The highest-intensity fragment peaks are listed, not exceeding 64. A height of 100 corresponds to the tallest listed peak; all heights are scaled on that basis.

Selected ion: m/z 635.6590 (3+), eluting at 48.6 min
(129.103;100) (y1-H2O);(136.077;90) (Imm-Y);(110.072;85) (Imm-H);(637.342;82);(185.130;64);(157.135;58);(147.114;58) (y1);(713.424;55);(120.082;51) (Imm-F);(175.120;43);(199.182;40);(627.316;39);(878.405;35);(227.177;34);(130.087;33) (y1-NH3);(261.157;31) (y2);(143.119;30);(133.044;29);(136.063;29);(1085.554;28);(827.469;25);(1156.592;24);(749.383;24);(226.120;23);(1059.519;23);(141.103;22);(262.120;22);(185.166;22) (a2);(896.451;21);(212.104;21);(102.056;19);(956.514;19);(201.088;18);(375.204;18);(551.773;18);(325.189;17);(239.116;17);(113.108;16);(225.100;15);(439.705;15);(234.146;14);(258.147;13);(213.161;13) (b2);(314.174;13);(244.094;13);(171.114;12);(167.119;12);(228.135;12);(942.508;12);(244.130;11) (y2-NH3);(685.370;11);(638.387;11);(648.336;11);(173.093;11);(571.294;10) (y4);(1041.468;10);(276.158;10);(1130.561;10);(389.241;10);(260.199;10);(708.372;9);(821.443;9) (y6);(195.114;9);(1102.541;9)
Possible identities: {"VLTHSTATDGTHIFYNK": 0.90}
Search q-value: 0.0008
Measured neutral mass: 1903.955 Da

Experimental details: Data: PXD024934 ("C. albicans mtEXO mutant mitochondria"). The biological source of the sample is Candida albicans. Experimental condition: material: isolated mitochondria; extract: FASP trypsin digest. The digest was prepared with trypsin. How were the spectra acquired? On LTQ Orbitrap Elite, using HCD.